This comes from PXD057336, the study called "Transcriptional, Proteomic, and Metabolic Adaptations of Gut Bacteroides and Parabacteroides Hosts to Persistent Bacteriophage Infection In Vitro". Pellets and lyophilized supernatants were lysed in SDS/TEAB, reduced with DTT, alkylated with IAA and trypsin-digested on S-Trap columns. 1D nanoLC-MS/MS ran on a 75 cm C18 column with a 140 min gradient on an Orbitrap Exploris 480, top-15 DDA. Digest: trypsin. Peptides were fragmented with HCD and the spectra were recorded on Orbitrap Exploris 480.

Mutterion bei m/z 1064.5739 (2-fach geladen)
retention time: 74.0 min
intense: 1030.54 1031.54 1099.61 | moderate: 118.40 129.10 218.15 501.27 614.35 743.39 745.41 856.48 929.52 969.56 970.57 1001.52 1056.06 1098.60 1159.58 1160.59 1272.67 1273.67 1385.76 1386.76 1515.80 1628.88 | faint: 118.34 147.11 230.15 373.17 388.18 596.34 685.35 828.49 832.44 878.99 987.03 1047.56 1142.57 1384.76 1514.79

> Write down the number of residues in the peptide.
It contains 20 residues.

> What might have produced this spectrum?
VGDTKIELLEPTSPESTIAK (99%)

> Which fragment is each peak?
129.10,a2
147.11,y1
218.15,y2
230.15,internal TK
373.17,b4
501.27,b5
596.34,b6-18
614.35,b6
743.39,b7
745.41,y7
832.44,y8
856.48,b8
969.56,b9
970.57,b9 iso1
1030.54,y10
1031.54,y10 iso1
1056.06,prec-17^2
1098.60,b10
1159.58,y11
1160.59,y11 iso1
1272.67,y12
1385.76,y13
1514.79,y14